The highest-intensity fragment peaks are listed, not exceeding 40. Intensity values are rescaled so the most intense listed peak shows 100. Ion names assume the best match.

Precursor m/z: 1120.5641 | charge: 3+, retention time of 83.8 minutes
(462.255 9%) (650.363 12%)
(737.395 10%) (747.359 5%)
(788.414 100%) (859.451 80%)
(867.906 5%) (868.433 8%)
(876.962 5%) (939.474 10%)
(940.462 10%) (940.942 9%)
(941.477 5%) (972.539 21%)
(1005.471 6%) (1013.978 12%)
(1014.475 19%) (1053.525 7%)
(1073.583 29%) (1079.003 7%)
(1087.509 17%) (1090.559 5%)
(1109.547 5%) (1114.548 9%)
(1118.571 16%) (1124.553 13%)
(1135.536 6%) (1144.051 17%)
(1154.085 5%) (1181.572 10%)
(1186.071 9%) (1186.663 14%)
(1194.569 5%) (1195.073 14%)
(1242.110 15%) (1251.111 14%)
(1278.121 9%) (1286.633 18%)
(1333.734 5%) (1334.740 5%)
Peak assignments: 462.255 is y4; 650.363 is b7; 737.395 is b8; 747.359 is b16^2; 788.414 is y7; 859.451 is y8; 868.433 is b9; 876.962 is y16^2; 939.474 is b10; 972.539 is y9; 1005.471 is b21-NH3^2; 1013.978 is b21^2; 1014.475 is b21^2 isotope; 1053.525 is b11; 1073.583 is y10; 1079.003 is b22-NH3^2; 1087.509 is b22^2; 1114.548 is prec-H2O^3; 1118.571 is y21^2; 1124.553 is b12; 1135.536 is b23-NH3^2; 1144.051 is b23^2; 1154.085 is y22^2; 1181.572 is b13; 1186.071 is b24-NH3^2; 1186.663 is y11; 1194.569 is b24^2; 1195.073 is b24^2 isotope; 1242.110 is b25-H2O^2; 1251.111 is b25^2; 1278.121 is b26-NH3^2; 1286.633 is b26^2; 1333.734 is y12; 1334.740 is y12 isotope
Putative IDs:
1. HTGAGIISMANAGPNTNGSQFFLTLAPTQSLDK (prob. 99%)
Molecular formula: C146H231N41O48S | Monoisotopic mass: 3358.6616 Da | Matched intensity: 94% | Bond coverage: 16 of 32 | Order not shown by the fragments: H1-I7, P14-T16, G18-F21, P27-Q29, S30-K33

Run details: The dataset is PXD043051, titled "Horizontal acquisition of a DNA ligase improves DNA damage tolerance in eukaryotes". The analysed material came from Adineta vaga. Sample conditions: material: whole animal soluble protein extract. Proteolysis was carried out with trypsin. For these measurements the instrument was timsTOF Pro.